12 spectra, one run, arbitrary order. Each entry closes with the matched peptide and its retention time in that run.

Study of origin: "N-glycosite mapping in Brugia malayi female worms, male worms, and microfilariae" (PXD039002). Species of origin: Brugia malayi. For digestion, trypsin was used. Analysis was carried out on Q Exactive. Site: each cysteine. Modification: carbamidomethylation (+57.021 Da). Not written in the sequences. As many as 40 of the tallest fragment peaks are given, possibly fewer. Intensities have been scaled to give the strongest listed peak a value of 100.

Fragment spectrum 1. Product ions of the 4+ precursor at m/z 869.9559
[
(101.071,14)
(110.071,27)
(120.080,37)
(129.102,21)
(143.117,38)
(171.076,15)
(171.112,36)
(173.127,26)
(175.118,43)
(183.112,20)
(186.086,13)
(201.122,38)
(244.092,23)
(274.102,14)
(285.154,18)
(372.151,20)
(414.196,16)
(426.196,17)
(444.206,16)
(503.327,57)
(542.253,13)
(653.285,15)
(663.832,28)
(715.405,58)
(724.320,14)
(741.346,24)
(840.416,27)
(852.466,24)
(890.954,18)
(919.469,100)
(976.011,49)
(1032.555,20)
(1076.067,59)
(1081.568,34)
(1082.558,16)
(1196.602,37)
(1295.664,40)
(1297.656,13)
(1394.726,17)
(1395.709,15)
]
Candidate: AVNEQGAAVTSANISILGADSLVVDTQHPDSLKR
How sure: 99%
Peak identities: 101.071 = imm. Q | 110.071 = imm. H | 143.117 = a2 | 171.112 = b2 | 173.127 = VT-CO internal | 175.118 = y1 | 183.112 = VT-H2O internal | 186.086 = QG internal | 201.122 = VT internal | 244.092 = NE internal | 274.102 = ADS internal | 285.154 = b3 | 372.151 = NEQ internal | 414.196 = b4 | 444.206 = VDTQ internal | 503.327 = y4 | 542.253 = b5 | 653.285 = b7-NH3 | 715.405 = y6 | 724.320 = b8-NH3 | 741.346 = b8 | 840.416 = b9 | 852.466 = y7 | 890.954 = y16 2+ | 919.469 = y17 2+ | 976.011 = y18 2+ | 1032.555 = y19 2+ | 1076.067 = y20 2+ | 1081.568 = y9 | 1196.602 = y10 | 1295.664 = y11 | 1394.726 = y12
Recorded at 160.8 min

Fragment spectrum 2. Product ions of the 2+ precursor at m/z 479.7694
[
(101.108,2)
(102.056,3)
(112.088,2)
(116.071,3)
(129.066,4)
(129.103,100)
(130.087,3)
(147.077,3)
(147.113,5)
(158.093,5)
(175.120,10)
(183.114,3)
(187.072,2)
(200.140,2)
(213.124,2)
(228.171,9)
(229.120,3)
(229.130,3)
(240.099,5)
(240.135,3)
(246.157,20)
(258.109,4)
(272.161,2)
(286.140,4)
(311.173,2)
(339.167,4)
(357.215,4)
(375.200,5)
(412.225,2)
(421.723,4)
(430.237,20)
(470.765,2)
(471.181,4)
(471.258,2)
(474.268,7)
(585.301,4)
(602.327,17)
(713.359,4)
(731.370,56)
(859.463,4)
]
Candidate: VKEQVEAR
How sure: 99%
Peak identities: 101.108 = imm. K | 102.056 = imm. E | 112.088 = imm. R-NH3 | 158.093 = y1-NH3 | 175.120 = y1 | 228.171 = b2 | 229.120 = VE internal | 229.130 = y2-NH3 | 240.099 = EQ-H2O internal | 246.157 = y2 | 258.109 = EQ internal | 357.215 = b3 | 375.200 = y3 | 421.723 = y7-NH3 2+ | 430.237 = y7 2+ | 470.765 = precursor-H2O 2+ | 471.258 = precursor-NH3 2+ | 474.268 = y4 | 585.301 = y5-NH3 | 602.327 = y5 | 713.359 = y6-H2O | 731.370 = y6 | 859.463 = y7
Recorded at 13.9 min

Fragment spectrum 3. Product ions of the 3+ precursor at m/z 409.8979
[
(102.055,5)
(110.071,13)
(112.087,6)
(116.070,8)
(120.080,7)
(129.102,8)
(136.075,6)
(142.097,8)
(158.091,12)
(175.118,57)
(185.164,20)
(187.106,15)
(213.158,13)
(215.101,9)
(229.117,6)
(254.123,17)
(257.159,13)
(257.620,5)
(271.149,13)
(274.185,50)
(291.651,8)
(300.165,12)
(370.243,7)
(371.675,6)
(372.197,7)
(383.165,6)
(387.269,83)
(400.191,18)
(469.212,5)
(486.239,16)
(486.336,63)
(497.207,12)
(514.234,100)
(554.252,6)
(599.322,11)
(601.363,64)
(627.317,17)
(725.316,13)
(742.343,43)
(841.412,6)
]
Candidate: NRENLDVLVR
How sure: 99%
Peak identities: 102.055 = imm. E | 112.087 = imm. R-NH3 | 158.091 = y1-NH3 | 175.118 = y1 | 185.164 = VL-CO internal | 187.106 = DV-CO internal | 213.158 = VL internal | 215.101 = DV internal | 229.117 = LD internal | 254.123 = b2-NH3 | 257.159 = y2-NH3 | 257.620 = b4 2+ | 271.149 = b2 | 274.185 = y2 | 370.243 = y3-NH3 | 371.675 = b6 2+ | 372.197 = a3 | 383.165 = b3-NH3 | 387.269 = y3 | 400.191 = b3 | 486.239 = a4 | 486.336 = y4 | 497.207 = b4-NH3 | 514.234 = b4 | 599.322 = a5 | 601.363 = y5 | 627.317 = b5 | 725.316 = b6-NH3 | 742.343 = b6 | 841.412 = b7
Recorded at 143.0 min

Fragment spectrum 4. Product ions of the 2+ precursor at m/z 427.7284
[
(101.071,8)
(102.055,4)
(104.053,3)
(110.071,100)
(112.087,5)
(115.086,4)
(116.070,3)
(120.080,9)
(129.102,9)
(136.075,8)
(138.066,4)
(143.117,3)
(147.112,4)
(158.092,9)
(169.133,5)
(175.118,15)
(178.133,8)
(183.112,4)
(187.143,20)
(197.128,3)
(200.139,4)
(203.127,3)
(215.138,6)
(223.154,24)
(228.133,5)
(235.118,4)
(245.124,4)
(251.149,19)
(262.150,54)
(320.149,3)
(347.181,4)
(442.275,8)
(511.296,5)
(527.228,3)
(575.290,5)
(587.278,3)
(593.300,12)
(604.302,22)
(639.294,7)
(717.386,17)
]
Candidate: HLNLDSR
How sure: 99%
Peak identities: 110.071 = imm. H | 112.087 = imm. R-NH3 | 158.092 = y1-NH3 | 175.118 = y1 | 200.139 = LN-CO internal | 223.154 = a2 | 228.133 = LN internal | 245.124 = y2-NH3 | 251.149 = b2 | 262.150 = y2 | 347.181 = b3-H2O | 575.290 = b5-H2O | 587.278 = y5-NH3 | 593.300 = b5 | 604.302 = y5 | 717.386 = y6
Recorded at 132.8 min

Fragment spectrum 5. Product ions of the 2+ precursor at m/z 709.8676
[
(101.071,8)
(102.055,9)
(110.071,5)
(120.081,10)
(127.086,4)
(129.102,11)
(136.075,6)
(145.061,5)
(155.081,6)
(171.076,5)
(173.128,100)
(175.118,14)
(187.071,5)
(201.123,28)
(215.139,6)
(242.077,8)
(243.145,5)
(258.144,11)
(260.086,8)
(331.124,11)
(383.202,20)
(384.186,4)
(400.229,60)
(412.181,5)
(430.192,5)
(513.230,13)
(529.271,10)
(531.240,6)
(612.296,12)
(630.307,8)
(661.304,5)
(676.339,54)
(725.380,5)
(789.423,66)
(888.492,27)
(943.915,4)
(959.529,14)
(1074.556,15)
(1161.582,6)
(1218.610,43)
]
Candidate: SIGSDAVIFEPGAR
How sure: 99%
Peak identities: 102.055 = imm. E | 120.081 = imm. F | 127.086 = PG-CO internal | 145.061 = GS internal | 155.081 = PG internal | 173.128 = a2 | 175.118 = y1 | 187.071 = DA internal | 201.123 = b2 | 242.077 = GSD-H2O internal | 258.144 = b3 | 260.086 = GSD internal | 331.124 = GSDA internal | 383.202 = y4-NH3 | 400.229 = y4 | 513.230 = b6-H2O | 529.271 = y5 | 531.240 = b6 | 612.296 = b7-H2O | 630.307 = b7 | 676.339 = y6 | 725.380 = b8-H2O | 789.423 = y7 | 888.492 = y8 | 959.529 = y9 | 1074.556 = y10 | 1161.582 = y11 | 1218.610 = y12
Recorded at 132.5 min

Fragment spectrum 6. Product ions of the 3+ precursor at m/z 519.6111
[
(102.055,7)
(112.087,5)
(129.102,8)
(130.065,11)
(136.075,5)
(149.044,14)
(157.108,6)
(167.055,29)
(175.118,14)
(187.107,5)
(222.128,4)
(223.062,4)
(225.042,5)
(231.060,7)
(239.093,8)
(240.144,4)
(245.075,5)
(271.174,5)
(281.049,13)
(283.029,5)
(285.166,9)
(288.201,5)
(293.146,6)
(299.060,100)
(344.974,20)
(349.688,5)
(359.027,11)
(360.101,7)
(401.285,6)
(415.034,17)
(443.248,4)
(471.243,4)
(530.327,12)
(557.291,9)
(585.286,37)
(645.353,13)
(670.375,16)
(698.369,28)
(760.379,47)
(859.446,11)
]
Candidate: RQWNLVDDELLR
How sure: 99%
Peak identities: 102.055 = imm. E | 112.087 = imm. R-NH3 | 157.108 = y1-H2O | 175.118 = y1 | 271.174 = y2-NH3 | 285.166 = b2 | 288.201 = y2 | 293.146 = b4 2+ | 349.688 = b5 2+ | 360.101 = DDE internal | 401.285 = y3 | 443.248 = a3 | 471.243 = b3 | 530.327 = y4 | 557.291 = a4 | 585.286 = b4 | 645.353 = y5 | 670.375 = a5 | 698.369 = b5 | 760.379 = y6 | 859.446 = y7
Recorded at 157.8 min

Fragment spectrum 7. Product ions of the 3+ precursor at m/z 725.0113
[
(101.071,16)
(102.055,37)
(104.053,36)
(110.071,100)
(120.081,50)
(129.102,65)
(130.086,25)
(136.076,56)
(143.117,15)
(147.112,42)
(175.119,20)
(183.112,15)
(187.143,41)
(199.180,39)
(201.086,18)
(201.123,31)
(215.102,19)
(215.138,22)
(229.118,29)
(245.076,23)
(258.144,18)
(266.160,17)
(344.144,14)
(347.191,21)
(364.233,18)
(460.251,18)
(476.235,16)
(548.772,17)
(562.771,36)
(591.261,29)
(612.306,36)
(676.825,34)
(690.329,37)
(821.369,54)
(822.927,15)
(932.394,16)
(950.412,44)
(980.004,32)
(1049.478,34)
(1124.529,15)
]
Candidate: LLHKEENMEVEMVDEAEK
How sure: 99%
Peak identities: 102.055 = imm. E | 104.053 = imm. M | 110.071 = imm. H | 129.102 = y1-H2O | 130.086 = y1-NH3 | 147.112 = y1 | 199.180 = a2 | 201.086 = EA internal | 201.123 = EV-CO internal | 215.102 = VD internal | 229.118 = EV internal | 245.076 = DE internal | 258.144 = y2-H2O | 266.160 = HK internal | 344.144 = VDE internal | 347.191 = y3 | 364.233 = b3 | 476.235 = y4 | 562.771 = b9 2+ | 591.261 = y5 | 612.306 = b10 2+ | 676.825 = b11 2+ | 690.329 = y6 | 821.369 = y7 | 932.394 = y8-H2O | 950.412 = y8 | 1049.478 = y9 | 1124.529 = b9
Recorded at 153.8 min

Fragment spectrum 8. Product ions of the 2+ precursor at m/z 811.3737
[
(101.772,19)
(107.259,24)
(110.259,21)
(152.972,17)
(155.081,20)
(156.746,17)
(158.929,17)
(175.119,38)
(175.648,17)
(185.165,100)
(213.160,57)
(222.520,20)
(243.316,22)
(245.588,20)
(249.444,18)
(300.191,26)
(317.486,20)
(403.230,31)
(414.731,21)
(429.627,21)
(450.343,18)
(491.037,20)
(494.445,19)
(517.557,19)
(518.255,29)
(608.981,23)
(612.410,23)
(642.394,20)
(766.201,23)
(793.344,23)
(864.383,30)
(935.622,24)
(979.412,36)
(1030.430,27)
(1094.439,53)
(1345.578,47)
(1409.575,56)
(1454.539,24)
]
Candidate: LVSDLDDAQM(ox)DVER
How sure: 99%
Peak identities: 175.119 = y1 | 185.165 = a2 | 213.160 = b2 | 300.191 = b3 | 403.230 = y3 | 518.255 = y4 | 793.344 = y6 | 864.383 = y7 | 979.412 = y8 | 1094.439 = y9 | 1345.578 = y12-CH4SO | 1409.575 = y12
Recorded at 112.1 min

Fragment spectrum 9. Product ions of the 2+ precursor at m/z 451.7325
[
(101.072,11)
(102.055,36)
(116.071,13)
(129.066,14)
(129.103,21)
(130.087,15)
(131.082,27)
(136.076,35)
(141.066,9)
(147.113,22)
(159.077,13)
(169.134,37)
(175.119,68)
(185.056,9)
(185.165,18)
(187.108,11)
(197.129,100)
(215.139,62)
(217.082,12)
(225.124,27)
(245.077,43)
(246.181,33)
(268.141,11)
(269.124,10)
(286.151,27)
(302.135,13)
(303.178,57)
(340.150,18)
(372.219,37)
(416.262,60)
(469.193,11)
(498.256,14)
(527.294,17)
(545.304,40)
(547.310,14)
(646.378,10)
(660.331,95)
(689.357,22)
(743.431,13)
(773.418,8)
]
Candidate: ELDEIQR
How sure: 99%
Peak identities: 101.072 = imm. Q | 102.055 = a1 | 175.119 = y1 | 215.139 = a2 | 217.082 = DE-CO internal | 225.124 = b2-H2O | 245.077 = DE internal | 286.151 = y2-NH3 | 303.178 = y2 | 340.150 = b3-H2O | 416.262 = y3 | 469.193 = b4-H2O | 527.294 = y4-H2O | 545.304 = y4 | 660.331 = y5 | 773.418 = y6
Recorded at 104.2 min

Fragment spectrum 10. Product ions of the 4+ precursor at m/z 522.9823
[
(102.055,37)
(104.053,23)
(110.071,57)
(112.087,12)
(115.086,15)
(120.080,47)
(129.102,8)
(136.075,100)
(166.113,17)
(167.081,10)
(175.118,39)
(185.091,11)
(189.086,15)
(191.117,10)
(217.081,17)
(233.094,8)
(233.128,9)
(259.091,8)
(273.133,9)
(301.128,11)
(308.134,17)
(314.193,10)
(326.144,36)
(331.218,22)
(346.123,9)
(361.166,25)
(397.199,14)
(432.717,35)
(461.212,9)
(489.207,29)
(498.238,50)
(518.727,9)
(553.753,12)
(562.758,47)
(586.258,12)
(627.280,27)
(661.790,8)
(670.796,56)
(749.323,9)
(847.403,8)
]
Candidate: TSHYPYSEEMAFEADRR
How sure: 99%
Peak identities: 102.055 = imm. E | 104.053 = imm. M | 110.071 = imm. H | 112.087 = imm. R-NH3 | 120.080 = imm. F | 136.075 = imm. Y | 166.113 = y2 2+ | 175.118 = y1 | 189.086 = b2 | 217.081 = SE internal | 259.091 = EE internal | 273.133 = HY-CO internal | 301.128 = HY internal | 308.134 = b3-H2O | 314.193 = y2-NH3 | 326.144 = b3 | 331.218 = y2 | 346.123 = SEE internal | 397.199 = y6 2+ | 432.717 = y7 2+ | 461.212 = a4 | 489.207 = b4 | 498.238 = y8 2+ | 518.727 = precursor-NH3 4+ | 553.753 = y9-H2O 2+ | 562.758 = y9 2+ | 586.258 = b5 | 627.280 = y10 2+ | 661.790 = y11-H2O 2+ | 670.796 = y11 2+ | 749.323 = b6 | 847.403 = y7-NH3
Recorded at 150.4 min

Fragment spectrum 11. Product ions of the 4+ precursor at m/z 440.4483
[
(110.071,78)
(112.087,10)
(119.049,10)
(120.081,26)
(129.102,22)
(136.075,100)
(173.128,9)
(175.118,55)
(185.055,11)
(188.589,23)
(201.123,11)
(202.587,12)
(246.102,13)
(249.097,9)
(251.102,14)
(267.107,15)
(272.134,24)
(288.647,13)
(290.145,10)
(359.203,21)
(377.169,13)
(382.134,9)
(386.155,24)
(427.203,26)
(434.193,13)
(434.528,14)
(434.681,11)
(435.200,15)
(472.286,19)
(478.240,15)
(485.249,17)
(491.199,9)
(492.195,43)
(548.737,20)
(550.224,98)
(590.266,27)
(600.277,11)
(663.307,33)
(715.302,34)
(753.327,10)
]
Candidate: RDYDLLDDYYHDR
How sure: 99%
Peak identities: 110.071 = imm. H | 112.087 = imm. R-NH3 | 136.075 = imm. Y | 175.118 = y1 | 272.134 = b2 | 290.145 = y2 | 377.169 = y5 2+ | 427.203 = y3 | 434.681 = y6 2+ | 435.200 = b3 | 492.195 = y7 2+ | 548.737 = y8 2+ | 550.224 = b4 | 590.266 = y4 | 663.307 = b5 | 753.327 = y5
Recorded at 154.1 min

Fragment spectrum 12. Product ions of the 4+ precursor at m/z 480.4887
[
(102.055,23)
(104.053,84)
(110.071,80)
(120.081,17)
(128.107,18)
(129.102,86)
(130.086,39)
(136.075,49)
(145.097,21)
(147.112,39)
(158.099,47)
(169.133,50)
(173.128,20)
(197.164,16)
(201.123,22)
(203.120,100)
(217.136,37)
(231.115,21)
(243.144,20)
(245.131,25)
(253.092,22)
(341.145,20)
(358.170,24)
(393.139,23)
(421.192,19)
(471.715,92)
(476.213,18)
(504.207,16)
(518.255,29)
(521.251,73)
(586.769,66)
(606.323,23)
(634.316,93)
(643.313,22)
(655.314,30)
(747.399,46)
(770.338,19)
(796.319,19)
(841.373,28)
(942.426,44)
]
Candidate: KNDYILMVTADHGNAEK
How sure: 99%
Peak identities: 102.055 = imm. E | 104.053 = imm. M | 110.071 = imm. H | 129.102 = y1-H2O | 130.086 = y1-NH3 | 136.075 = imm. Y | 147.112 = y1 | 173.128 = VT-CO internal | 201.123 = VT internal | 203.120 = MV-CO internal | 217.136 = LM-CO internal | 231.115 = MV internal | 243.144 = b2 | 245.131 = LM internal | 253.092 = DH internal | 341.145 = b3-NH3 | 358.170 = b3 | 393.139 = NDY internal | 421.192 = y8 2+ | 471.715 = y9 2+ | 504.207 = b4-NH3 | 518.255 = y5 | 521.251 = y10 2+ | 586.769 = y11 2+ | 606.323 = a5 | 634.316 = b5 | 643.313 = y12 2+ | 655.314 = y6 | 747.399 = b6 | 770.338 = y7 | 841.373 = y8 | 942.426 = y9
Recorded at 154.3 min